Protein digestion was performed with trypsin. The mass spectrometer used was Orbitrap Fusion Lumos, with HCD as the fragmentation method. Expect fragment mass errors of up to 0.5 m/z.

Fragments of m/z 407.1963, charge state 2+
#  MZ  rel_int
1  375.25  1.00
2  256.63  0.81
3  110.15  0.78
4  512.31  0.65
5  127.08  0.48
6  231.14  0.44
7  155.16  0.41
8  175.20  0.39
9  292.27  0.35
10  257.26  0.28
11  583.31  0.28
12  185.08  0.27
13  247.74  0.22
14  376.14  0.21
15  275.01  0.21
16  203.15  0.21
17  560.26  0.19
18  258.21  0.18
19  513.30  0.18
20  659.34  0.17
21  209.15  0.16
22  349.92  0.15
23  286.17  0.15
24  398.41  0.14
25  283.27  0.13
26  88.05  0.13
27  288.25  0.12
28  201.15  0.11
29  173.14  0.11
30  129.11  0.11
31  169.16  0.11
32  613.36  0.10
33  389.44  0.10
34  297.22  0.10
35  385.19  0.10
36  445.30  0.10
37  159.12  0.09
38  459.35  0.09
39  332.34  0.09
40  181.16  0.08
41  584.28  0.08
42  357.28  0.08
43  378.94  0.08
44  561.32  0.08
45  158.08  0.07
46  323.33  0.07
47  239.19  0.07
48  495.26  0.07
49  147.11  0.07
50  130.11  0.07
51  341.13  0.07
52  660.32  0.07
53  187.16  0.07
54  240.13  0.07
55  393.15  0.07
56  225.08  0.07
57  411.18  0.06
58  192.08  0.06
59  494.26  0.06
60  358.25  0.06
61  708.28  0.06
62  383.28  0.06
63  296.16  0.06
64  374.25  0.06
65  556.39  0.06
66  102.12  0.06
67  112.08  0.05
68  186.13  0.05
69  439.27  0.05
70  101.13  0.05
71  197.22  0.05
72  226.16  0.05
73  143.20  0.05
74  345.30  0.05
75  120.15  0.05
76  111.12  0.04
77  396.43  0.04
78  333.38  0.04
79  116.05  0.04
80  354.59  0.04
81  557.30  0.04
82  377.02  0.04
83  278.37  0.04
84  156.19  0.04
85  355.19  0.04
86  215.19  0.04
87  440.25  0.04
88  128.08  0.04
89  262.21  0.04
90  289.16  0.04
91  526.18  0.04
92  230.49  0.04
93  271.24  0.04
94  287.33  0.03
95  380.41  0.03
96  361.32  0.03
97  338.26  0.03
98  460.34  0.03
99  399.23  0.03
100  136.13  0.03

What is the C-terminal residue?
Arginine, symbol R.

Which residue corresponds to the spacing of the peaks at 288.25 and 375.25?
The match is serine (S): gap 87.00, residue mass 87.03.

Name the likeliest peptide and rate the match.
{"DDAHSLR": "99%"}

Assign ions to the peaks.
[(88.05, "a1"), (110.15, "imm H"), (158.08, "y1-NH3"), (175.20, "y1"), (203.15, "a2"), (231.14, "b2"), (256.63, "y4²⁺"), (288.25, "y2"), (292.27, "y5²⁺"), (349.92, "y6²⁺"), (357.28, "y3-H2O"), (375.25, "y3"), (376.14, "y3+i"), (398.41, "precursor-H2O²⁺"), (439.27, "b4"), (494.26, "y4-H2O"), (495.26, "y4-NH3"), (512.31, "y4"), (513.30, "y4+i"), (526.18, "b5"), (583.31, "y5"), (584.28, "y5+i")]

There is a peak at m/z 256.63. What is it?
mz=256.63; ion=y4²⁺; description=the last 4 residues (HSLR), charge 2+